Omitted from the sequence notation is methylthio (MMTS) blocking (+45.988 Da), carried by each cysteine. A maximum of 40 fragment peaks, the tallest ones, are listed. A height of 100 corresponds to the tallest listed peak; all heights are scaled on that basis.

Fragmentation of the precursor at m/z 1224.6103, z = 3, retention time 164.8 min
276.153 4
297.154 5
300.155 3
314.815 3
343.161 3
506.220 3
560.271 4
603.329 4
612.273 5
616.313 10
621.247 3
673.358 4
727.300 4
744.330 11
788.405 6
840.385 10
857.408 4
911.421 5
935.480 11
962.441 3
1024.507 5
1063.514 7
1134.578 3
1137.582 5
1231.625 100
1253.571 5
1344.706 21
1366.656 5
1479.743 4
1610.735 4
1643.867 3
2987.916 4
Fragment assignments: 276.153 y2 | 297.154 internal-PAQ | 300.155 internal-IDA | 343.161 internal-DNL | 506.220 internal-YDNL | 603.329 y5 | 612.273 internal-PHVDY | 616.313 y11++ | 788.405 y7 | 935.480 y8 | 962.441 b8 | 1134.578 y10 | 1231.625 y11 | 1344.706 y12 | 1643.867 y15
Suggested sequence: VYDNLDEILNDPHVDYIDALLPAQFNADIVEK
ID confidence: high
Cleavages seen: 9 of 31
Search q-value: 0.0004
Measured neutral mass: 3670.809 Da
Order not fixed by the main ion series: V1-I8, L9-I17, D18-L20, A23-Q24, N26-A27, D28-V30, E31-K32

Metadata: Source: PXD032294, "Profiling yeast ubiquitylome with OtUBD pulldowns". Origin (species): Saccharomyces cerevisiae. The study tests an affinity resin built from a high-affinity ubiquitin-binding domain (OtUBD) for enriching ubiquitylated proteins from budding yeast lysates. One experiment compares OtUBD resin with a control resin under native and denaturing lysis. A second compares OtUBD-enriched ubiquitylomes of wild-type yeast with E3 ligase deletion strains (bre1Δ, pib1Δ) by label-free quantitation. Experimental condition: material: whole cell lysate, affinity pulldown eluate; medium: YPD; time: mid-exponential phase. Enzyme used for proteolysis: trypsin. Instrument | Q Exactive.